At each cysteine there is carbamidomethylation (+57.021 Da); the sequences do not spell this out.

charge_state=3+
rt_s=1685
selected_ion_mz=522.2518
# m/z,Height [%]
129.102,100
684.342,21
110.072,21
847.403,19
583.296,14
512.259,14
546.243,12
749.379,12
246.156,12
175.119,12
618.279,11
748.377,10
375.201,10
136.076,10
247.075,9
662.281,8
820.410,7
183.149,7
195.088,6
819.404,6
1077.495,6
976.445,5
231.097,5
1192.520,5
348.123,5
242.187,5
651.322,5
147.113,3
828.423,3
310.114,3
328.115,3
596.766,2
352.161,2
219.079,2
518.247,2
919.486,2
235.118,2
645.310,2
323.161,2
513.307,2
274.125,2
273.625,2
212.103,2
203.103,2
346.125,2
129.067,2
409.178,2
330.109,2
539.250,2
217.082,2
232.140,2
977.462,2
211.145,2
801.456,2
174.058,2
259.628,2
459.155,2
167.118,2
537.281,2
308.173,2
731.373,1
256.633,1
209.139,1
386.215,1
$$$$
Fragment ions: 684.34 is y6; 110.07 is immonium H; 847.40 is y7; 583.30 is y5; 512.26 is y4; 246.16 is y2; 175.12 is y1; 375.20 is y3; 136.08 is immonium Y; 662.28 is y11^2; 1077.50 is y9; 976.45 is y8; 1192.52 is y10; 348.12 is MDT internal; 242.19 is b2; 328.12 is DTE-18 internal; 596.77 is y10^2; 518.25 is b9-18^2; 346.13 is DTE internal; 539.25 is y9^2; 256.63 is y4^2
Proposed sequence: LKMDTEYTAHEAR
Reliability: confident
Other candidates: none close
Modified residues: none; Chemical formula: C66H105N19O23S; Theoretical neutral mass: 1563.7351 Da; Precursor error: -1.0 ppm; Explained intensity: 41%; Backbone bonds with an ion: 11 of 12; Observed mass: 1563.734 Da; Order not shown by the fragments: L1-K2
Another precursor seems to contribute: GHDVHVVAPNQAYR [z=3] - 195.09 is b2; 310.11 is b3; 537.28 is y4; 546.24 is b5; 645.31 is b6; 651.32 is y5; 748.38 is y6

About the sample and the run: Sample source (organism): Microbacterium sp. The sample: strain: Viu2A. The digestion used trypsin. Measured on Q Exactive HF.